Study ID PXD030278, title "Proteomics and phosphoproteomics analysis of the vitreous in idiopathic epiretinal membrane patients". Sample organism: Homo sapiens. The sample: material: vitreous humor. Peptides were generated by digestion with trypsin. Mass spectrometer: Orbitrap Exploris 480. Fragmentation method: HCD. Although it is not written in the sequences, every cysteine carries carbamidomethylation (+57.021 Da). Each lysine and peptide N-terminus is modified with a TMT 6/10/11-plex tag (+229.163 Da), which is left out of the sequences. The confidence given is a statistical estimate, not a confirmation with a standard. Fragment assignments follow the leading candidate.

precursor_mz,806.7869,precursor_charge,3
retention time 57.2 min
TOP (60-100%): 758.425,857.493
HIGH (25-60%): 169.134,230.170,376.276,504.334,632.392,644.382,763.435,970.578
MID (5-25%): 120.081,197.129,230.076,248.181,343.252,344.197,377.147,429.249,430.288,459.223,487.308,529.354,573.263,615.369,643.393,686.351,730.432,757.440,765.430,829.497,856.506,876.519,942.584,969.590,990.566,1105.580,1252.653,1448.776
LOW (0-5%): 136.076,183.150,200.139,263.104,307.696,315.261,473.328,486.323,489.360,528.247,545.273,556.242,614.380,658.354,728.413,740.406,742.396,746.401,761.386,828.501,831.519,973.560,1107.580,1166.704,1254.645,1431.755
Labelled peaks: 120.081: imm(F) | 169.134: int PV-28 | 197.129: int PV | 230.076: int N[+0.9840]N | 230.170: intact tag | 263.104: int FD | 315.261: a1 | 343.252: b1 | 344.197: int PVF | 376.276: y1 | 377.147: int FDN | 430.288: b2 | 459.223: int PVFD | 486.323: y2-18 | 487.308: y2-17 | 504.334: y2 | 529.354: b3 | 573.263: int PVFDN | 614.380: y3-18 | 615.369: y3-17 | 632.392: y3 | 644.382: b4 | 686.351: int PVFDNL | 730.432: a5 | 740.406: b5-18 | 746.401: y4-17 | 758.425: b5 | 763.435: y4 | 829.497: a6 | 857.493: b6 | 876.519: y5 | 942.584: a7 | 970.578: b7 | 990.566: y6 | 1105.580: y7 | 1166.704: b9 | 1252.653: y8 | 1431.755: y10-17 | 1448.776: y10
Suggested sequence: ISVN[+0.9840]NVLPVFDNLMQQK 0.85; or ISVNN[+0.9840]VLPVFDNLMQQK 0.10
The fragments leave the site open.
Modifications: deamidation on N4 | Calculated mass: 2417.3394 Da | Explained intensity: 87% | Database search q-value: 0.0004 | Taxon: Homo sapiens | Residues the ladder does not order: P8-V9